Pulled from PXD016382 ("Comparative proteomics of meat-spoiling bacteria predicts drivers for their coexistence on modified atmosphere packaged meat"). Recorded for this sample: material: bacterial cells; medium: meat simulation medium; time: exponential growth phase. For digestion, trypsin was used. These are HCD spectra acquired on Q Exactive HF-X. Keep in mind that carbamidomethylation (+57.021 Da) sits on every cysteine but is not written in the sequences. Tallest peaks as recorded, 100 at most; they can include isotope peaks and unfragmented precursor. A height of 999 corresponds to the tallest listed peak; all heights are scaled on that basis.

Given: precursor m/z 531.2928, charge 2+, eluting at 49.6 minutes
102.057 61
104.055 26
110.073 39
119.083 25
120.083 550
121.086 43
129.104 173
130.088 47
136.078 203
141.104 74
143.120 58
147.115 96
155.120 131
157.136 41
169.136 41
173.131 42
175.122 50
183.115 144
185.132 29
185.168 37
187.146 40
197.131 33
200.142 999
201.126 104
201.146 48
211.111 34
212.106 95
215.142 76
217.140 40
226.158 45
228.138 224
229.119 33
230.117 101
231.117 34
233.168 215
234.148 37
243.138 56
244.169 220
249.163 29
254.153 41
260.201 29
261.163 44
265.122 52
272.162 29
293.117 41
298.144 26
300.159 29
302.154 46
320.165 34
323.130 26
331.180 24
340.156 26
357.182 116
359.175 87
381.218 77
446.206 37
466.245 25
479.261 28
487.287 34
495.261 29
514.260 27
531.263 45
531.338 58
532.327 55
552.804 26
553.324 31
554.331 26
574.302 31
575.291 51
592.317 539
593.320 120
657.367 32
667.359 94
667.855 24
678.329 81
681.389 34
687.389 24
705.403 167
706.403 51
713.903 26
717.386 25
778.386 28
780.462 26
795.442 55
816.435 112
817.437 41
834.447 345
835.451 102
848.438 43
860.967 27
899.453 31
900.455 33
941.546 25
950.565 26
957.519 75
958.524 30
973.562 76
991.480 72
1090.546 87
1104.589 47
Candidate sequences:
- NIELPNFSK: 99%
Mods: none
Calculated monoisotopic mass: 1060.5553 Da
Bonds covered: 7 of 8
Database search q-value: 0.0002
Order taken from the database: N1-I2
Peaks accounted for:
| m/z | ion |
|---|---|
| 102.057 | immonium E |
| 120.083 | immonium F |
| 121.086 | immonium F isotope |
| 129.104 | y1-H2O |
| 130.088 | y1-NH3 |
| 147.115 | y1 |
| 200.142 | a2 |
| 201.146 | a2 isotope |
| 211.111 | b2-NH3 |
| 212.106 | int(PN) |
| 215.142 | int(IE-CO) |
| 228.138 | b2 |
| 234.148 | y2 |
| 243.138 | int(IE) |
| 340.156 | b3-NH3 |
| 357.182 | b3 |
| 359.175 | int(PNF) |
| 381.218 | y3 |
| 495.261 | y4 |
| 574.302 | y5-H2O |
| 575.291 | y5-NH3 |
| 592.317 | y5 |
| 593.320 | y5 isotope |
| 687.389 | y6-H2O |
| 705.403 | y6 |
| 706.403 | y6 isotope |
| 816.435 | y7-H2O |
| 817.437 | y7-H2O isotope |
| 834.447 | y7 |
| 835.451 | y7 isotope |
Likely co-fragmented peptide: LADIEVGLVGAHQLR [z=3] - y1 175.122, b2 185.132, b3 300.159, y4 553.324, y6 681.389, y7 780.462, y9 950.565